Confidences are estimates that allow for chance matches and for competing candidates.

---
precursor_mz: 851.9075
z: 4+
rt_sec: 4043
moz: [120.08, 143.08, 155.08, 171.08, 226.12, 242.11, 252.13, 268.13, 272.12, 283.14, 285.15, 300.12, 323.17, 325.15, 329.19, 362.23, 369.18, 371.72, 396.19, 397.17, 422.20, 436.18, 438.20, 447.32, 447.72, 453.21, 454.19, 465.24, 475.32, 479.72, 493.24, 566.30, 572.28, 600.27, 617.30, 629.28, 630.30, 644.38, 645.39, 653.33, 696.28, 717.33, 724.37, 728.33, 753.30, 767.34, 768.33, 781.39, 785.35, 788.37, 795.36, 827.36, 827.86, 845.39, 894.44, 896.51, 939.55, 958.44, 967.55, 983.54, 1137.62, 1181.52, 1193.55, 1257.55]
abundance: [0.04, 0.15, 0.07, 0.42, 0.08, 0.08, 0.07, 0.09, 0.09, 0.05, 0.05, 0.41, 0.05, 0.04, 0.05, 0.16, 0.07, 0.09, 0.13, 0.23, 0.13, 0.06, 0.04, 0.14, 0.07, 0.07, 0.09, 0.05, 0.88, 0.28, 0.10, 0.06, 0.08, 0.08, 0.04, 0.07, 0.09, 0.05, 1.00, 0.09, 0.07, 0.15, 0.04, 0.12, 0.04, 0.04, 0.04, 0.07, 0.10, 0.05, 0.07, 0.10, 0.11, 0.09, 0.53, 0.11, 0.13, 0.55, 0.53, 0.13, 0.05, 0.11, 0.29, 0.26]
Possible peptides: {"[+304.2071]-GLP[+15.9949]GPPGAP[+15.9949]GPQGFQGPP[+15.9949]GEP[+15.9949]GEP[+15.9949]GASGPM[+15.9949]GPR": 0.30, "[+304.2071]-GLP[+15.9949]GPPGAP[+15.9949]GPQGFQGPP[+15.9949]GEP[+15.9949]GEP[+15.9949]GASGP[+15.9949]MGPR": 0.05}
Same sequence; the site is what is uncertain.
Labelled peaks under the best match: Imm-F 120.08, internal P[+15.9949]G-CO 143.08, internal GP 155.08, internal P[+15.9949]G 171.08, internal PQ 226.12, internal GAP[+15.9949] 242.11, internal GPP 252.13, internal P[+15.9949]GP 268.13, internal GPQ 283.14, internal P[+15.9949]GE 300.12, internal PPGA 323.17, internal GPP[+15.9949]G 325.15, y3 329.19, b1 362.23, internal P[+15.9949]GPQ 396.19, internal PP[+15.9949]GE 397.17, internal P[+15.9949]GPPG 422.20, a2 447.32, y10-CH4SO++ 447.72, internal P[+15.9949]GPQG 453.21, b2 475.32, y10++ 479.72, internal P[+15.9949]GPPGA 493.24, y6-CH4SO 566.30, internal P[+15.9949]GPQGF 600.27, y13++ 629.28, y6 630.30, b4 645.39, y7-CH4SO 653.33, y7 717.33, y8-CH4SO 724.37, y9-CH4SO 781.39, y8 788.37, y17-CH4SO++ 795.36, y17++ 827.36, y17++ isotope 827.86, y9 845.39, y10-CH4SO 894.44, b7 896.51, a8 939.55, y10 958.44, b8 967.55, b10 1137.62, y13-CH4SO 1193.55, y13 1257.55

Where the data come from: This one is from Homo sapiens. Proteolytic enzyme: trypsin. Data were collected with HCD fragmentation on Orbitrap Exploris 480.